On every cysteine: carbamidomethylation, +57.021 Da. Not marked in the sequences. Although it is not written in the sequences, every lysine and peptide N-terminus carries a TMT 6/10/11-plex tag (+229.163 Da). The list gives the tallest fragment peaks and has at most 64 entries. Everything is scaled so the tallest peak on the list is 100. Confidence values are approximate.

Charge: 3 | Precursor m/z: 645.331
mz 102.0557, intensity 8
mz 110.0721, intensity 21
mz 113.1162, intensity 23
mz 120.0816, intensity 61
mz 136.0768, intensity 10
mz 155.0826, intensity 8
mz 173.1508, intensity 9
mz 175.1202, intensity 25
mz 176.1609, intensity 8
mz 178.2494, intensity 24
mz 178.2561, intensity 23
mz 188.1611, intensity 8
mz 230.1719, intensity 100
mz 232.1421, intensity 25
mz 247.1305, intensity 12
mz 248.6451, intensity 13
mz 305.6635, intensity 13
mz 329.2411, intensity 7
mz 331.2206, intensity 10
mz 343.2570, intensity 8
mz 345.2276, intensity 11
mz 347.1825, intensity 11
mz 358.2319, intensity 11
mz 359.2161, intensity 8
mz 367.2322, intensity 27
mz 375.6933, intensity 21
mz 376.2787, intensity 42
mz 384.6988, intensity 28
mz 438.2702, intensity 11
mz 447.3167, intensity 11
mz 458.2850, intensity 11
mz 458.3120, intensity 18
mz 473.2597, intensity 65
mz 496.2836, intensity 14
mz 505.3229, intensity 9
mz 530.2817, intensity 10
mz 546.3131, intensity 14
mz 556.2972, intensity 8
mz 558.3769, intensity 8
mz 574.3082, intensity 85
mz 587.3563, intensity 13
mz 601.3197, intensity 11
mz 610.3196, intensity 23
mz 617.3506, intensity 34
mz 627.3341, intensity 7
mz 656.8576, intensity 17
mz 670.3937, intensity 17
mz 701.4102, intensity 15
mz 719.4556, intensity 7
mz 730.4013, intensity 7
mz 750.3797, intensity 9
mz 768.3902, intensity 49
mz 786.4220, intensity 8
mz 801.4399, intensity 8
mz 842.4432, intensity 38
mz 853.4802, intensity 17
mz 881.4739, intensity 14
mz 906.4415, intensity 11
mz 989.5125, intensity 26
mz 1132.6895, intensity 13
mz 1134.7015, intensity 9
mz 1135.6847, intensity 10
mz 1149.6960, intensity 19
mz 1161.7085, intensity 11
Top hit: HAGDTGLFGDM[Oxidation]ELIGR (0.99)
Elemental formula: C80[13C]4H133N22[15N]O27S; Intensity explained: 48%; Cleavages seen: 11 of 15; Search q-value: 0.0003; Protein match: UPF0173 metal-dependent hydrolase DSY1309 (DSY1309, Q24XZ4); Species: Desulfitobacterium hafniense; Precursor neutral mass: 1932.971 Da
Fragment annotation:
mz 102.0557, intensity 8, ann E immonium
mz 110.0721, intensity 21, ann H immonium
mz 113.1162, intensity 23, ann unknown
mz 120.0816, intensity 61, ann F immonium
mz 136.0768, intensity 10, ann unknown
mz 155.0826, intensity 8, ann unknown
mz 173.1508, intensity 9, ann unknown
mz 175.1202, intensity 25, ann y1
mz 176.1609, intensity 8, ann unknown
mz 178.2494, intensity 24, ann unknown
mz 178.2561, intensity 23, ann unknown
mz 188.1611, intensity 8, ann unknown
mz 230.1719, intensity 100, ann tag ion
mz 232.1421, intensity 25, ann y2
mz 247.1305, intensity 12, ann unknown
mz 248.6451, intensity 13, ann unknown
mz 305.6635, intensity 13, ann b4++
mz 329.2411, intensity 7, ann unknown
mz 331.2206, intensity 10, ann unknown
mz 343.2570, intensity 8, ann unknown
mz 345.2276, intensity 11, ann y3
mz 347.1825, intensity 11, ann b5-H2O++
mz 358.2319, intensity 11, ann unknown
mz 359.2161, intensity 8, ann unknown
mz 367.2322, intensity 27, ann b1
mz 375.6933, intensity 21, ann b6-H2O++
mz 376.2787, intensity 42, ann unknown
mz 384.6988, intensity 28, ann b6++
mz 438.2702, intensity 11, ann b2
mz 447.3167, intensity 11, ann unknown
mz 458.2850, intensity 11, ann unknown
mz 458.3120, intensity 18, ann y4
mz 473.2597, intensity 65, ann unknown
mz 496.2836, intensity 14, ann unknown
mz 505.3229, intensity 9, ann unknown
mz 530.2817, intensity 10, ann unknown
mz 546.3131, intensity 14, ann unknown
mz 556.2972, intensity 8, ann unknown
mz 558.3769, intensity 8, ann unknown
mz 574.3082, intensity 85, ann unknown
mz 587.3563, intensity 13, ann y5
mz 601.3197, intensity 11, ann unknown
mz 610.3196, intensity 23, ann b4
mz 617.3506, intensity 34, ann unknown
mz 627.3341, intensity 7, ann unknown
mz 656.8576, intensity 17, ann unknown
mz 670.3937, intensity 17, ann y6-CH4SO
mz 701.4102, intensity 15, ann unknown
mz 719.4556, intensity 7, ann unknown
mz 730.4013, intensity 7, ann unknown
mz 750.3797, intensity 9, ann b6-H2O
mz 768.3902, intensity 49, ann b6
mz 786.4220, intensity 8, ann unknown
mz 801.4399, intensity 8, ann unknown
mz 842.4432, intensity 38, ann y8-CH4SO
mz 853.4802, intensity 17, ann a7
mz 881.4739, intensity 14, ann b7
mz 906.4415, intensity 11, ann y8
mz 989.5125, intensity 26, ann y9-CH4SO
mz 1132.6895, intensity 13, ann unknown
mz 1134.7015, intensity 9, ann unknown
mz 1135.6847, intensity 10, ann unknown
mz 1149.6960, intensity 19, ann unknown
mz 1161.7085, intensity 11, ann unknown

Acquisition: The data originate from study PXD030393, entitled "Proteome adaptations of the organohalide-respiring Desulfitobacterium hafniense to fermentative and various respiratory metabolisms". Sample from Desulfitobacterium hafniense DCB-2. The sample: strain: DCB-2; material: cells; extract: OFF-Gel peptide fraction; fraction: 02. Cleavage enzyme: trypsin. The fragmentation method was HCD, and the measurements were made on Orbitrap Fusion Lumos.